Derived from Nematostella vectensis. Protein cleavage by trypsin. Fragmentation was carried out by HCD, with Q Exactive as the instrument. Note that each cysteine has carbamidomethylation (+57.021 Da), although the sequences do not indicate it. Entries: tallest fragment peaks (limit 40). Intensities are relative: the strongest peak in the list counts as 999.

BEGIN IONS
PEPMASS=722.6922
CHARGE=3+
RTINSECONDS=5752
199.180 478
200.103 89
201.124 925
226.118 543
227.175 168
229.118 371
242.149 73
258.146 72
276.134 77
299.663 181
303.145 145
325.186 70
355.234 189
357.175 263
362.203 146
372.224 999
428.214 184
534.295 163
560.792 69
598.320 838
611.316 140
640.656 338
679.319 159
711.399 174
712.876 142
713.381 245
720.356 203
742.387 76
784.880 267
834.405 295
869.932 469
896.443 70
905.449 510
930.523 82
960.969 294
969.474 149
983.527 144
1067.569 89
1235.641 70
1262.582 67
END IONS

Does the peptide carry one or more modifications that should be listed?
None.

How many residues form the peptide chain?
20 residues long.

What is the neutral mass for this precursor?
Multiplying (m/z − 1.00728) by 3 gives a neutral mass of 2165.055 Da.

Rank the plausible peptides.
DIQAAVESMTHSVNHLASQK [99%]

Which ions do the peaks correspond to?
internal-QA 200.103, a2 201.124, b2 229.118, internal-IQ 242.149, y2-NH3 258.146, b3 357.175, y3 362.203, b4 428.214, y10 2+ 560.792, b6 598.320, y11 2+ 611.316, y13 2+ 720.356, y14 2+ 784.880, y15 2+ 834.405, y16 2+ 869.932, y17-H2O 2+ 896.443, y17 2+ 905.449, y18-NH3 2+ 960.969, y18 2+ 969.474, y9 983.527

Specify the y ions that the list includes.
y3, y9, y10, y11, y13, y14, y15, y16, y17 and y18.

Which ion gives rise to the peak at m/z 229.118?
Ion b2 is the peak at m/z 229.118: the first 2 residues (DI), charge 1+.

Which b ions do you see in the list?
b2, b3, b4 and b6.